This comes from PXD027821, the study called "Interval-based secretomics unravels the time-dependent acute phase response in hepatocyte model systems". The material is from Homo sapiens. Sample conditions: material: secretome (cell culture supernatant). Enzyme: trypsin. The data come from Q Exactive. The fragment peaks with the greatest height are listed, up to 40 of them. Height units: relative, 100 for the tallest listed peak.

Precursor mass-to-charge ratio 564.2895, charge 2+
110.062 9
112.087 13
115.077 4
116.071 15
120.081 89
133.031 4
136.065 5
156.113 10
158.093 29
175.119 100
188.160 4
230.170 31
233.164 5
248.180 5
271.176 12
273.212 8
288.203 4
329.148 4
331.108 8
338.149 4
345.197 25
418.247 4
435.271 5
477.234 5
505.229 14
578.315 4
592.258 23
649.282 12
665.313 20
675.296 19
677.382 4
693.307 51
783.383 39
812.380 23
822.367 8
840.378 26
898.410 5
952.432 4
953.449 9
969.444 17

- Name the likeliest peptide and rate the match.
  1. [+229.1629]-DC[+57.0215]STFLR [secure, 99%]

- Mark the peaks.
    112.087 imm(R-NH3)
  120.081 imm(F)
  158.093 y1-NH3
  175.119 y1
  230.170 cleaved tag
  271.176 y2-NH3
  288.203 y2
  345.197 b1
  418.247 y3-NH3
  435.271 y3
  477.234 a2
  505.229 b2
  592.258 b3
  665.313 a4
  675.296 b4-H2O
  693.307 b4
  783.383 y6
  812.380 a5
  822.367 b5-H2O
  840.378 b5

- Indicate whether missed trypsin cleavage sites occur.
  The peptide contains none.

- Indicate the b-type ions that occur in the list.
  b1, b2, b3, b4 and b5.

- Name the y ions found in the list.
  y1, y2, y3 and y6.

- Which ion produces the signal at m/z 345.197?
  The peak at m/z 345.197 belongs to b1, i.e. the first residue (D), charge 1+.